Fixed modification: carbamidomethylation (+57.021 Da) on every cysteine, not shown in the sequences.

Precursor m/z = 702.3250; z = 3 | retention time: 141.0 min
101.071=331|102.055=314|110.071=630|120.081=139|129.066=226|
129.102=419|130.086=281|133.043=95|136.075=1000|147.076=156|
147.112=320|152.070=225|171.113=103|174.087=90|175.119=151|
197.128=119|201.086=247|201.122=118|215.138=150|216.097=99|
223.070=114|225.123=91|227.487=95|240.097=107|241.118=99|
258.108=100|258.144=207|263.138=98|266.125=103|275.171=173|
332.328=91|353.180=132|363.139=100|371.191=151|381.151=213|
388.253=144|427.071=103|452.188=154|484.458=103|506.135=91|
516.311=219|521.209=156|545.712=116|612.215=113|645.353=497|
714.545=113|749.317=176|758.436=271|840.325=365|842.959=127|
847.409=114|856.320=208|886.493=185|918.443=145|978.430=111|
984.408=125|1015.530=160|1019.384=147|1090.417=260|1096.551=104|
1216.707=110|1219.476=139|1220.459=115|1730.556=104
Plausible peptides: no confident match
Measured neutral mass: 2103.953 Da

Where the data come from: Taxon: Brugia malayi. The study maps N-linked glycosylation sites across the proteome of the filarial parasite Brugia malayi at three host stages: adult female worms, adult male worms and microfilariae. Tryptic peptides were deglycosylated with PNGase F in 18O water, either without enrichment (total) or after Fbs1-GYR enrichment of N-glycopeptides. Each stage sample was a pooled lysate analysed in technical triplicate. Experimental condition: material: whole worms; time: adult male; treatment: PNGase F deglycosylation in 18O water; extract: total tryptic peptides (no enrichment). Proteolysis: trypsin. The experiment used Q Exactive as its mass spectrometer.